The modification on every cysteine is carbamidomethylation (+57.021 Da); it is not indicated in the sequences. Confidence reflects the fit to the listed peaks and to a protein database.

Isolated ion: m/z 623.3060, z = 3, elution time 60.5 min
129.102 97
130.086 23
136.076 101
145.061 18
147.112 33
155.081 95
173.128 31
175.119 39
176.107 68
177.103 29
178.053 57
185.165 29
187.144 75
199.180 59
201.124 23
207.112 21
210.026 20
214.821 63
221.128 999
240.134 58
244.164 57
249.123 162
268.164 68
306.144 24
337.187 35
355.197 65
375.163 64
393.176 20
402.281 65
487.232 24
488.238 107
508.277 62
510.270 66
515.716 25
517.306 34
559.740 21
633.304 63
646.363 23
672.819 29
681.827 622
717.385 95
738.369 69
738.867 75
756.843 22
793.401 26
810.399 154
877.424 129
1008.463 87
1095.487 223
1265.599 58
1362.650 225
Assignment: TFGSLPGLSMCAEDRVK, secure
Protein: Ceruloplasmin (CP, P00450)
Location: 266-282
Observed mass: 1866.896 Da
Termini: one end was not made by the enzyme
Marked peaks:
129.102 y1-H2O
130.086 y1-NH3
145.061 int GS
147.112 y1
155.081 int PG
173.128 int SL-CO
201.124 int SL
221.128 a2
249.123 b2
268.164 int LPG
306.144 b3
355.197 int GSLP
375.163 b4-H2O
393.176 b4
402.281 y3
517.306 y4
633.304 y11++
672.819 y12-H2O++
681.827 y12++
717.385 y6
738.369 y13++
738.867 y13++ M+1
810.399 y15++
877.424 y7
1008.463 y8
1095.487 y9
1265.599 y11
1362.650 y12

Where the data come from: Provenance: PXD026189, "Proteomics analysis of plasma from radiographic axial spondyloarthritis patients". The sample under study is from Homo sapiens. Sample conditions: material: depleted plasma; treatment: adalimumab; clinical group: axial spondyloarthritis, responder. Enzyme used for proteolysis: trypsin. Instrument: Q Exactive HF.